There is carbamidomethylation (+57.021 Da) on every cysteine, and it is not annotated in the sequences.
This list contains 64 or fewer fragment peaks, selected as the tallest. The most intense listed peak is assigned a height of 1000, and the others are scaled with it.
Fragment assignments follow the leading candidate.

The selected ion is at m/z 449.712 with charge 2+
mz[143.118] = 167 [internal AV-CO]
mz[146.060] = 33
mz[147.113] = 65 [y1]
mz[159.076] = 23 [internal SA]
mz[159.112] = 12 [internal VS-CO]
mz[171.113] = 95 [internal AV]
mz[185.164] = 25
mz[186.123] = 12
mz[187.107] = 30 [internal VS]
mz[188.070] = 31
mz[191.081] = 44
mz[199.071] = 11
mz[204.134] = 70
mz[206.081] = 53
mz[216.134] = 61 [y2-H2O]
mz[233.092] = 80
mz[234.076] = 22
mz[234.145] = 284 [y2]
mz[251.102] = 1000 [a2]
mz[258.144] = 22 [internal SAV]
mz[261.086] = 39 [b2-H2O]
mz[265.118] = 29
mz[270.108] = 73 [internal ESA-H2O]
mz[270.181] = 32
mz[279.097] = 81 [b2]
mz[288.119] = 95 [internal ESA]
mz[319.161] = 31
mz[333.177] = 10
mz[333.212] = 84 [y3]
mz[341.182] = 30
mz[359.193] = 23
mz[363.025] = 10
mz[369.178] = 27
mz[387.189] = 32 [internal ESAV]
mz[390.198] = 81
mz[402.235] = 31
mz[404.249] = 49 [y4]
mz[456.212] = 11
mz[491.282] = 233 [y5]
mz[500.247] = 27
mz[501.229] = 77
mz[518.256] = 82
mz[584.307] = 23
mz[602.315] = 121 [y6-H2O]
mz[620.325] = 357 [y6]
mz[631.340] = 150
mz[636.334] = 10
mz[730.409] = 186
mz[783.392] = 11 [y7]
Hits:
1. DYESAVSK (confidence 99%)
Calculated monoisotopic mass: 897.4080 Da | Matched intensity: 70% | Source protein: ATP synthase subunit b (atpF, A0A1Z3N3P3) | Position in protein: 92-99 | Precursor neutral mass: 897.409 Da | Order not fixed by the main ion series: none

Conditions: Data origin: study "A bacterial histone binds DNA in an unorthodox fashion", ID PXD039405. Recorded for this sample: organism: Bdellovibrio bacteriovorus; material: cells; extract: whole cell extract; method: Q Exactive, HCD, 120 min gradient. The protease here was trypsin. The fragmentation method was HCD.